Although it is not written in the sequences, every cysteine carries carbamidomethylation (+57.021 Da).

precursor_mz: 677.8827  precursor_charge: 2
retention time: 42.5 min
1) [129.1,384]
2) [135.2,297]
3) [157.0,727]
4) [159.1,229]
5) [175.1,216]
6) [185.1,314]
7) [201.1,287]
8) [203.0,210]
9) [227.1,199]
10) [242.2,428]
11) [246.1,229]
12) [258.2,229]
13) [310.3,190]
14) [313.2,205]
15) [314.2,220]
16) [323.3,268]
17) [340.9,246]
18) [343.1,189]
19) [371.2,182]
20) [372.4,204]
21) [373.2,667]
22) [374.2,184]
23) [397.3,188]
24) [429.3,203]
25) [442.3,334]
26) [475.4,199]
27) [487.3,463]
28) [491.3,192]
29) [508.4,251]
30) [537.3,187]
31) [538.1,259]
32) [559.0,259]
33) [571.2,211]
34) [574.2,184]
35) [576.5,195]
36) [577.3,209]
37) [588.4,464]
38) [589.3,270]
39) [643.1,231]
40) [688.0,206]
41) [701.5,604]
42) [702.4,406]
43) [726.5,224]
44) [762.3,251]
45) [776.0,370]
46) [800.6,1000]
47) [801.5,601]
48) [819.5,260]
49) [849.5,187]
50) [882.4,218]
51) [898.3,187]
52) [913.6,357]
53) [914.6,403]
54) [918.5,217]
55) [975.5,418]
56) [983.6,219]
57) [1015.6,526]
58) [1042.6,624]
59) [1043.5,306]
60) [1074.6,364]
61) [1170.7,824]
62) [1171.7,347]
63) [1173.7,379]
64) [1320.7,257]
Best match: ALGAEIVLTNPEK (confident, 99%)
PTMs: none
Monoisotopic mass: 1353.7504 Da
Error: +0.3 ppm
Matched intensity: 43%
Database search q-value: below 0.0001
Protein match: S-sulfo-L-cysteine synthase (O-acetyl-L-serine-dependent), chloroplastic (CS26, O22682)
Protein positions: 205-217
Organism: Arabidopsis thaliana
Peak annotations: 800.6 is y7, 1170.7 is y11, 373.2 is y3, 1042.6 is y9, 701.5 is y6, 801.5 is y7 13C, 588.4 is y5, 487.3 is y4, 242.2 is b3, 129.1 is y1-H2O, 913.6 is y8, 1171.7 is y11 13C, 442.3 is b5, 185.1 is b2, 1043.5 is y9 13C, 258.2 is y2-H2O, 571.2 is y5-NH3, 313.2 is b4, 537.3 is b6-H2O, 374.2 is y3 13C

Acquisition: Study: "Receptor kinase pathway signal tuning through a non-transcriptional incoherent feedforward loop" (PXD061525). The sample was obtained from Arabidopsis thaliana. Proteins were digested with trypsin. Instrument of acquisition: Orbitrap Fusion. Low-resolution MS/MS; allow 0.5 m/z on fragment masses.